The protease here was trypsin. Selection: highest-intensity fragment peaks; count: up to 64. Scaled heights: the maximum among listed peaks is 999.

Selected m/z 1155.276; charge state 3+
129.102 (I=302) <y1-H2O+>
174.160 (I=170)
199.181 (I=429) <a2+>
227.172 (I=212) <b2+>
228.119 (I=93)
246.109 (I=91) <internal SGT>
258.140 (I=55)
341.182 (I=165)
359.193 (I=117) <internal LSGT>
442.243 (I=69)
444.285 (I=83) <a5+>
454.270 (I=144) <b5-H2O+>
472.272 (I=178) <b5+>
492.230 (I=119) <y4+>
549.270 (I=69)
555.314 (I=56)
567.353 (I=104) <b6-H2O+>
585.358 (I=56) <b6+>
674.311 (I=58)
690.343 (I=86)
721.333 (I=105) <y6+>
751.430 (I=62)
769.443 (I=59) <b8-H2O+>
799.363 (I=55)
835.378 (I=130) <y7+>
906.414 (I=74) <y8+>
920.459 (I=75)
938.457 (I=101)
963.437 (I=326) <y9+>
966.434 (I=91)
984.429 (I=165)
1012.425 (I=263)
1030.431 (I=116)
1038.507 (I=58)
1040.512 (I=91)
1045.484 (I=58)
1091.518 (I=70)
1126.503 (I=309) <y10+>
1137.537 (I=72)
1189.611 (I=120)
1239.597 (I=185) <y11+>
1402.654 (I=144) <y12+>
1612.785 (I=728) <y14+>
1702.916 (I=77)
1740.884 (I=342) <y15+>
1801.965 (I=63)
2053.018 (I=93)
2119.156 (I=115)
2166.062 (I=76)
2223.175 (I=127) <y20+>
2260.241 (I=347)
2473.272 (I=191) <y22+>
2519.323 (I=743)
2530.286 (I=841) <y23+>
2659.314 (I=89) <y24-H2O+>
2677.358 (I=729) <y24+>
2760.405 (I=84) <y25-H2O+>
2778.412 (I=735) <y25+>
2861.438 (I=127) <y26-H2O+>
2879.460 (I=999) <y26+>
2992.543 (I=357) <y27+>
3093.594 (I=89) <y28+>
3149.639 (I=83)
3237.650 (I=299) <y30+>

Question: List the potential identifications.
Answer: LLSGTLTTFGYSGLNVVKPLYLYGANTQSEEK [99%]

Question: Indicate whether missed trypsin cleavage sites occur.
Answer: Count: 0.